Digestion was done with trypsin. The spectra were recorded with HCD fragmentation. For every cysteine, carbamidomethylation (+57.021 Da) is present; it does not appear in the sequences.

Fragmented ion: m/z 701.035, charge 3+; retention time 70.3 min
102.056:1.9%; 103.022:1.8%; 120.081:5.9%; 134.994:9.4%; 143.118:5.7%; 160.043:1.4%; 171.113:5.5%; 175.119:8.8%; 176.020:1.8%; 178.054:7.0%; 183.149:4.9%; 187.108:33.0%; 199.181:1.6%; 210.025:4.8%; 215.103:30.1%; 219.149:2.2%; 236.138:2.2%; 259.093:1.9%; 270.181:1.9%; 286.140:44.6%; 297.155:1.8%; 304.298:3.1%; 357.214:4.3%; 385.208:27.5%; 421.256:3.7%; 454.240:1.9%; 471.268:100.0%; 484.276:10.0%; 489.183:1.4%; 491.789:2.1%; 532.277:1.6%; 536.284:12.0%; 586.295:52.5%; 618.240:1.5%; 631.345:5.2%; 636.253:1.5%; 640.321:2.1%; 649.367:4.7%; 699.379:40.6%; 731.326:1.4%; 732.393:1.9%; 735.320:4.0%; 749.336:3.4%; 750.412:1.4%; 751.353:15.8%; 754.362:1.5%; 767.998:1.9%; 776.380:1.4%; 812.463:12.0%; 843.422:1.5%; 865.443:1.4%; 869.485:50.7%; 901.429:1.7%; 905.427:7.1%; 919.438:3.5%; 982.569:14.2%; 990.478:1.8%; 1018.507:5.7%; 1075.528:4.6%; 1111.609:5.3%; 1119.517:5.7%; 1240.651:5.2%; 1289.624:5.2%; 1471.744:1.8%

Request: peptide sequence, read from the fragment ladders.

Charge 3+ and m/z 701.035 put the neutral mass of the precursor at 2100.083 Da.

y ions, from the C-terminus, starting at water plus a proton (19.018):
y1 175.119: +156.101 = R
y? 471.268: +296.149 = an open gap
y? 586.295: +115.027 = D
y? 699.379: +113.084 = L/I
y? 812.463: +113.084 = L/I
y? 869.485: +57.022 = G
y? 982.569: +113.084 = L/I
y? 1111.609: +129.040 = E
y? 1240.651: +129.042 = E
Final y -> MH+: 860.44 = an open gap

b-ion ladder, read starting at the N-terminus, from a single proton (1.007):
b2 215.103: +214.096 = maybe D + V; order not shown
b3 286.140: +71.037 = A
b4 385.208: +99.068 = V
b5 484.276: +99.068 = V
b6 631.345: +147.069 = F
b7 732.393: +101.048 = T
b9 990.478: +258.085 = perhaps E + E
b10 1119.517: +129.039 = E
b12 1289.624: +170.107 = maybe A + V, or G + L/I; order not shown

Given the precursor mass, the b ion at 732.393 and the y ion at 1240.651 break bonds that are 129.05 apart: E

Combined: [214.096]AVVFTEEELGLLD[296.149]R. These steps give only the mass of each gap. Any L could be I.

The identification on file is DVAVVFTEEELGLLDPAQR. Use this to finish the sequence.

Gap 214.096 -> DV (214.095)
Gap 296.149 -> PAQ (296.148)
Peptide mass: 2100.074 Da (calculated).

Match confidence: very high, 99%
Fragment matches: y1 at 175.119 | y4 at 471.268 | y4^2+ at 236.138 | y5 at 586.295 | y6 at 699.379 | y7 at 812.463 | y8 at 869.485 | y9 at 982.569 | y9^2+ at 491.789 | y10 at 1111.609 | y11 at 1240.651 | b2 at 215.103 | b3 at 286.140 | b4 at 385.208 | b5 at 484.276 | b6 at 631.345 | b7 at 732.393 | b9 at 990.478 | b10 at 1119.517 | b12 at 1289.624 | y4-17 at 454.240 | b8-18 at 843.422 | a2 at 187.108 | a4 at 357.214 | int VA-28 at 143.118 | int VA at 171.113 | int EE at 259.093 | int VAV at 270.181 | int PAQ at 297.155 | int TEEE at 489.183 | Imm-E at 102.056 | Imm-F at 120.081